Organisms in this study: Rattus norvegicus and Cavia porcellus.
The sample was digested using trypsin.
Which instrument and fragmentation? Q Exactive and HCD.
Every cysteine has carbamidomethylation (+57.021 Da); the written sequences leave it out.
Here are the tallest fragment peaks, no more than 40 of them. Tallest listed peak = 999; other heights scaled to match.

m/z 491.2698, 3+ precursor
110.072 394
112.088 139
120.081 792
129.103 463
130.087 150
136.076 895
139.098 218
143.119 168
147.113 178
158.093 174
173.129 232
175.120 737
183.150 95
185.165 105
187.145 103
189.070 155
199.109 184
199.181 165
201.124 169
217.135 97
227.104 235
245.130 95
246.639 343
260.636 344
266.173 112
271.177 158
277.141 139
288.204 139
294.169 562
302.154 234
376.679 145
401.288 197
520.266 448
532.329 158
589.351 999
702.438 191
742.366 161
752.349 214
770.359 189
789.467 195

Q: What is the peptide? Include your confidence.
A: {"RHPEYSIGMLLR": "near certain, 99%"}

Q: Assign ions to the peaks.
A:
110.072 → Imm-H
112.088 → Imm-R-NH3
136.076 → Imm-Y
158.093 → y1-NH3
173.129 → SI-CO internal
175.120 → y1
189.070 → GM internal
199.109 → PE-CO internal
201.124 → SI internal
227.104 → PE internal
245.130 → ML internal
260.636 → b4²⁺
266.173 → a2
271.177 → y2-NH3
277.141 → b2-NH3
288.204 → y2
294.169 → b2
302.154 → IGM internal
376.679 → b6-H2O²⁺
401.288 → y3
520.266 → b4
532.329 → y4
589.351 → y5
702.438 → y6
742.366 → a6
752.349 → b6-H2O
770.359 → b6
789.467 → y7

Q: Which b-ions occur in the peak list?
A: b2, b4 and b6.

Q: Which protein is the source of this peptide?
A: Albumin (ALB, Q6WDN9, Cavia porcellus), residues 361 to 372.

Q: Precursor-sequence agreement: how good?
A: From the calculated m/z, 491.2661, an error of +7.5 ppm follows.